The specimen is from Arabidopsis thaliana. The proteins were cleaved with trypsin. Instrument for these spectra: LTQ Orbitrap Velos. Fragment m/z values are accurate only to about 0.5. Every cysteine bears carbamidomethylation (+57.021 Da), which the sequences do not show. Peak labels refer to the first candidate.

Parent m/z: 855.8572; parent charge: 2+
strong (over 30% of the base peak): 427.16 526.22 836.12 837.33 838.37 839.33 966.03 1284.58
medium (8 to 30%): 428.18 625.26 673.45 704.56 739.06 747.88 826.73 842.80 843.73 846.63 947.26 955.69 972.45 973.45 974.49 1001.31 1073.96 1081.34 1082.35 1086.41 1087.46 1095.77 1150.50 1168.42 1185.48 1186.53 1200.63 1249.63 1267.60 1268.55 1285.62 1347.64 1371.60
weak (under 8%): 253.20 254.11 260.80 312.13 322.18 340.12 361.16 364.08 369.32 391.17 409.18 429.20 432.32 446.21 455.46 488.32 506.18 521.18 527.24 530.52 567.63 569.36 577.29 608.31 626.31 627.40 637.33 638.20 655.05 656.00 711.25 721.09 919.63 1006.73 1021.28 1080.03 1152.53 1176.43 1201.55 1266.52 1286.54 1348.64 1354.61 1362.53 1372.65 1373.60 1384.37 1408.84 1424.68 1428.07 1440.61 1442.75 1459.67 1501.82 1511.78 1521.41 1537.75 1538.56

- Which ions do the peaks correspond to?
  * 253.20 = y2 +PH
* 340.12 = y3 +S
* 427.16 = y4 +S
* 526.22 = y5 +V
* 673.45 = y6 +F
* 972.45 = y9 +DPS
* 1086.41 = y10 +N
* 1200.63 = y11 +N
* 1347.64 = y12 +F
* 747.88 = y13++ +M(ox)
* 364.08 = b3 +TDM(ox)
* 625.26 = b5 +FN
* 1185.48 = b10
* 1284.58 = b11 +V
* 1371.60 = b12 +S
* 322.18 = y3-H2O
* 409.18 = y4-H2O
* 608.31 = b5-NH3
* 837.33 = b7-NH3
* 1021.28 = b9-NH3
* 1168.42 = b10-NH3
* 1266.52 = b11-H2O
* 1354.61 = b12-NH3
* 1440.61 = b13-H2O
* 1538.56 = b14-NH3
* 711.25 = a6
* 428.18 = y4 M+1
* 527.24 = y5 M+1
* 973.45 = y9 M+1
* 1087.46 = y10 M+1
* 1186.53 = b10 M+1
* 1201.55 = y11 M+1
* 1285.62 = b11 M+1
* 1348.64 = y12 M+1
* 1372.65 = b12 M+1

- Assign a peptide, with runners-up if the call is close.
  TDM(ox)FNNDPSFVSSPH
Reliability: high

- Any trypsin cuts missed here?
  The peptide contains none.

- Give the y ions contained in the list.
  y2, y3, y4, y5, y6, y9, y10, y11, y12 and y13.